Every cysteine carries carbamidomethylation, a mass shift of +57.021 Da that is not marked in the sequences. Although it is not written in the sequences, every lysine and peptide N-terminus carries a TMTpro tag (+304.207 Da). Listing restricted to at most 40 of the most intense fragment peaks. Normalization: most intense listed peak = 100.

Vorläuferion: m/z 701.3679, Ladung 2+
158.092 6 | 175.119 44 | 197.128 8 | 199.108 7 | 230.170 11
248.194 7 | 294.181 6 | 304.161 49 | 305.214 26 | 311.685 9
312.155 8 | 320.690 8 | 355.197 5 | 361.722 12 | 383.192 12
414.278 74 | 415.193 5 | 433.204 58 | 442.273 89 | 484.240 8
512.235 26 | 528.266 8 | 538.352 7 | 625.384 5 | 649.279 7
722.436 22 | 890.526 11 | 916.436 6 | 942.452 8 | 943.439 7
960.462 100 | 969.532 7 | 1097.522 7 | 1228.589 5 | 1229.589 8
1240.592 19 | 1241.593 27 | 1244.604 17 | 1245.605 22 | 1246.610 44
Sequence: HPTITDEER
Reliability: 99%
Other candidates: n/a
Chemical formula: C53[13C]7H97N15[15N]2O21
Calculated mass: 1400.7220 Da
Marked peaks:
158.092 6 y1-17 | 175.119 44 y1 | 197.128 8 none | 199.108 7 int PT | 230.170 11 none
248.194 7 none | 294.181 6 none | 304.161 49 y2 | 305.214 26 whole tag | 311.685 9 none
312.155 8 none | 320.690 8 none | 355.197 5 none | 361.722 12 none | 383.192 12 none
414.278 74 a1 | 415.193 5 y3-18 | 433.204 58 y3 | 442.273 89 b1 | 484.240 8 none
512.235 26 none | 528.266 8 int PTITD | 538.352 7 none | 625.384 5 none | 649.279 7 y5
722.436 22 none | 890.526 11 none | 916.436 6 none | 942.452 8 y8-18 | 943.439 7 y8-17
960.462 100 y8 | 969.532 7 b6 | 1097.522 7 none | 1228.589 5 none | 1229.589 8 none
1240.592 19 none | 1241.593 27 none | 1244.604 17 none | 1245.605 22 none | 1246.610 44 none

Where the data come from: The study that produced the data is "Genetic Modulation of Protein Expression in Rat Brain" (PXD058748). Organism(s): Rattus norvegicus. Sample conditions: material: whole brain. The protein sample was treated with trypsin for digestion. Run on Orbitrap Fusion, fragmented with HCD.